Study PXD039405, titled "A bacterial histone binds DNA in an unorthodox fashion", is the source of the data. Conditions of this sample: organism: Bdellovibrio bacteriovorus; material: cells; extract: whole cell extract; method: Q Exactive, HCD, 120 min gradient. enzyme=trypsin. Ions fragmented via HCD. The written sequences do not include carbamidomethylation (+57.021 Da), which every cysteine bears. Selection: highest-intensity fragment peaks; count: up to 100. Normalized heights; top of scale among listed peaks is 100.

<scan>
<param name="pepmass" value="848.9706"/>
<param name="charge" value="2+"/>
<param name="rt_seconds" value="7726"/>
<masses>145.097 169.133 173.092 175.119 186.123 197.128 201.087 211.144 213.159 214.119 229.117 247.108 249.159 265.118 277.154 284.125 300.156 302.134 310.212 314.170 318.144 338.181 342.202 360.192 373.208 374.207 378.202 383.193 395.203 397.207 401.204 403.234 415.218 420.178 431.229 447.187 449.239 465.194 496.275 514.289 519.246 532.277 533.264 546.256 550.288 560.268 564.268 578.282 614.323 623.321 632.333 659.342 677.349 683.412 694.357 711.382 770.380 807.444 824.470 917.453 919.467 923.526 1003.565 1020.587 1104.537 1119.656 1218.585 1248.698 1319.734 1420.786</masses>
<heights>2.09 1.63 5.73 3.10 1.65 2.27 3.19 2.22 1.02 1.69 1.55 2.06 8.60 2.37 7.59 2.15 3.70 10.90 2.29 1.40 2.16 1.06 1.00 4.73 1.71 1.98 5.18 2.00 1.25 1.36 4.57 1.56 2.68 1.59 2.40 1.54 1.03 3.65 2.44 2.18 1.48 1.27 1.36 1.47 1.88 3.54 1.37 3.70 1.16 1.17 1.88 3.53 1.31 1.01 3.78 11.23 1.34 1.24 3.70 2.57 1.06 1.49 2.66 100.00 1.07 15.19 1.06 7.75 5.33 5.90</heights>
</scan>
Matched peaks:
y1: 175.119
y2: 338.181
y4: 614.323
y5: 711.382
y6: 824.470
y7: 923.526
y8: 1020.587
y9: 1119.656
y10: 1248.698
y11: 1319.734
y12: 1420.786
b2: 277.154
b3: 378.202
b4: 449.239
b5: 578.282
b6: 677.349
y5-NH3: 694.357
y6-NH3: 807.444
y8-NH3: 1003.565
b3-H2O: 360.192
b4-H2O: 431.229
b5-H2O: 560.268
b6-H2O: 659.342
a2: 249.159
a5: 550.288
int TA-CO: 145.097
int VP-CO: 169.133
int TA: 173.092
int VP: 197.128
int AE: 201.087
int LP: 211.144
int VL: 213.159
int EV: 229.117
int YT-H2O: 247.108
int YT: 265.118
int TAE-H2O: 284.125
int AEV: 300.156
int TAE: 302.134
int PVL: 310.212
int PLY: 374.207
int AEVP: 397.207
int TAEV: 401.204
int YTAE: 465.194
int PVLPLY: 683.412
Peptide candidates:
#1 LYTAEVPVLPLYYR	0.99
PTMs: none
Calculated mass: 1695.9236 Da
Precursor error: +1.8 ppm
Bond coverage: 11 of 13
Protein match: ABC transporter substrate-binding protein (B9G79_08215, A0A1Z3N7X4)
Position in protein: 518-531
Organism: Bdellovibrio bacteriovorus
Observed mass: 1695.927 Da